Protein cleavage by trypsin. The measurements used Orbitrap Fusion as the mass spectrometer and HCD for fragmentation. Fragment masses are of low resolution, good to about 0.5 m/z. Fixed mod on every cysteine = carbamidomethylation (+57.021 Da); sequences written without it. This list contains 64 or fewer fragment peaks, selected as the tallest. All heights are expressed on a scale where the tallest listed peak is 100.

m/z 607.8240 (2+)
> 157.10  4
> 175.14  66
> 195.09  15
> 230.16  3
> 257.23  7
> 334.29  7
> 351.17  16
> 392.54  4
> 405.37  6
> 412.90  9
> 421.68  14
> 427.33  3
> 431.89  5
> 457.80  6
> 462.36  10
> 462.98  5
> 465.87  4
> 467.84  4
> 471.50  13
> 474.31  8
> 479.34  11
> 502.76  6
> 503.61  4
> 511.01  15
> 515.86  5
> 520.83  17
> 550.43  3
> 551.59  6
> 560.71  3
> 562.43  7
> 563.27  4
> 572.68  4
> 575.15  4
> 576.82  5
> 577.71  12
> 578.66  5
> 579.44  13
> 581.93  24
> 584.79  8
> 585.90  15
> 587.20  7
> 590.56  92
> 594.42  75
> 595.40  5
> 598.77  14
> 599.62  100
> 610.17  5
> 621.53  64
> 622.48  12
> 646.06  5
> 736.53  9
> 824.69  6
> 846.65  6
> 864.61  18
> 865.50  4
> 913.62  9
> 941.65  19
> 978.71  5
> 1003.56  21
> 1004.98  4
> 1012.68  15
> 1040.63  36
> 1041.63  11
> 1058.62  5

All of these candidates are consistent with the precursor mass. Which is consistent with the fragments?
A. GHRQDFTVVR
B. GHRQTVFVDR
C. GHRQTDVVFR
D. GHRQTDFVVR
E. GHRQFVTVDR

Choice A, GHRQDFTVVR. Compare the matched b and y ions: 16 for A, 11 for B, 11 for C, 13 for D and 11 for E.

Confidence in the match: high, 99%
Peaks accounted for:
175.14  y_1
195.09  b_2
257.23  y_2-17
334.29  b_3-17
351.17  b_3
462.36  b_4-17
471.50  b_8(2+)
474.31  y_4
479.34  b_4
511.01  y_8(2+)
520.83  b_9(2+)
579.44  y_9(2+)
594.42  b_5
595.40  b_5 iso1
598.77  parent-18(2+)
621.53  y_5
622.48  y_5 iso1
736.53  y_6
846.65  y_7-18
864.61  y_7
865.50  y_7 iso1
913.62  a_8
941.65  b_8
1003.56  y_8-17
1012.68  a_9
1040.63  b_9
1041.63  b_9 iso1